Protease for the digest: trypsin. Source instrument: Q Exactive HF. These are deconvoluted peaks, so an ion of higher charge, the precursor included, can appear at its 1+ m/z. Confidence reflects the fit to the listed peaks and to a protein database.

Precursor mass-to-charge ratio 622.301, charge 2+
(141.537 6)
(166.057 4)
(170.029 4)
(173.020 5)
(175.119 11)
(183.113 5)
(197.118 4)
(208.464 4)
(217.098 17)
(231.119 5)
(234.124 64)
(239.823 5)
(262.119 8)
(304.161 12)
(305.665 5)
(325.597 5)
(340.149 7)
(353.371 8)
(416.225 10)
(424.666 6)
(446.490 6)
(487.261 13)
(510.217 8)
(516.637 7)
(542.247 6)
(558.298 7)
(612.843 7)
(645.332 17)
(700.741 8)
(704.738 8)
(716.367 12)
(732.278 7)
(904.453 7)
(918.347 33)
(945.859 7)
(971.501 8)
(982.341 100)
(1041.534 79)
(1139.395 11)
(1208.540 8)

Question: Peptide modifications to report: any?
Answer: Yes, the following: cyclisation to pyroglutamate on the N-terminus.

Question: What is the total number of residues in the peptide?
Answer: Residue count: 13.

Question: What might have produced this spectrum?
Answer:
- [Gln->pyro-Glu]-QVESTASAAGPSR (confident, 99%)

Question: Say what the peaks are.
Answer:
m/z 175.12: y1
m/z 416.23: y4
m/z 487.26: y5
m/z 558.30: y6
m/z 645.33: y7
m/z 716.37: y8
m/z 904.45: y10
m/z 340.15: b3
m/z 510.22: b5-H2O
m/z 183.11: a2

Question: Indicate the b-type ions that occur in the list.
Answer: b3.

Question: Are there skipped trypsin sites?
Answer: The peptide contains none.

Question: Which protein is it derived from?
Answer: Septin-9 (Septin9, Q80UG5), residues 118 to 130.

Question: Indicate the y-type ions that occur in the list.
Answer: y1, y4, y5, y6, y7, y8 and y10.